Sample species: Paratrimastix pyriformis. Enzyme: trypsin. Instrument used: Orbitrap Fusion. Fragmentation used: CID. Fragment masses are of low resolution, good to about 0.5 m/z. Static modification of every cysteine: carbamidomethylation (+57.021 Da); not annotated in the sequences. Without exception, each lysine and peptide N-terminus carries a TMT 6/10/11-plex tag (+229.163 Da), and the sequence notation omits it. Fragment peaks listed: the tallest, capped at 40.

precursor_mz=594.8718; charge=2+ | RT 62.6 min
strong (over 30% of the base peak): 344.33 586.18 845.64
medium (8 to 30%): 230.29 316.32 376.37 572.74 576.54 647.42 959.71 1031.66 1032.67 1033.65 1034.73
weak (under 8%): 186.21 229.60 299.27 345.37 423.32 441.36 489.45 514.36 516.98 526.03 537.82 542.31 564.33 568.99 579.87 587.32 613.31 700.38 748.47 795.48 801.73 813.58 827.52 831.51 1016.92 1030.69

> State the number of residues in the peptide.
7 amino acid residues.

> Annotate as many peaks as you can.
316.32 is a1+; 344.33 is b1+; 376.37 is y1+; 423.32 is b2-H2O+; 441.36 is b2+; 489.45 is y2+; 514.36 is a3+; 542.31 is b3+; 576.54 is y3+; 586.18 is precursor-H2O++; 613.31 is b4+; 647.42 is y4+; 700.38 is b5+; 748.47 is y5+; 795.48 is b6-H2O+; 813.58 is b6+; 827.52 is y6-H2O+; 845.64 is y6+

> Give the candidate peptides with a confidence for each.
NPTASLK (99%)

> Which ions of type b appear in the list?
b1, b2, b3, b4, b5 and b6.

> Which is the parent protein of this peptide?
Threonine synthase (PAPYR_2661, A0ABQ8UNS8), residues 107 to 113.